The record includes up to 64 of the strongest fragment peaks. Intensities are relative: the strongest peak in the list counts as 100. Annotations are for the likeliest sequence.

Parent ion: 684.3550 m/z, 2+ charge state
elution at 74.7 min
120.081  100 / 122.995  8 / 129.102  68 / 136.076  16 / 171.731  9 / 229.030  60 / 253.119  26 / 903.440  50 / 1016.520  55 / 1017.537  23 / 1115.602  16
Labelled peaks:
y2: 253.119
b9: 903.440
b10: 1016.520
b11: 1115.602
Imm-F: 120.081
Interpretation: KSVTGTDVDIVFS
How sure: probable
Other candidates: none found
Precursor error: -1.9 ppm
Share of listed intensity explained: 57%
Source protein: Tubulin polymerization-promoting protein family member 3 (TPPP3, Q9BW30)
Taxon: Homo sapiens

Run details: The analysed material came from Homo sapiens. 1% sarkosyl extraction of frontal cortex, 100,000g pellet, trypsin or Lys-N digestion, stable isotope labelled standards, label-free LC-MS/MS on Orbitrap. The sample: material: frontal cortex; clinical group: Alzheimer's disease. Digest: Lys-N. Which instrument and fragmentation? Orbitrap Eclipse and HCD.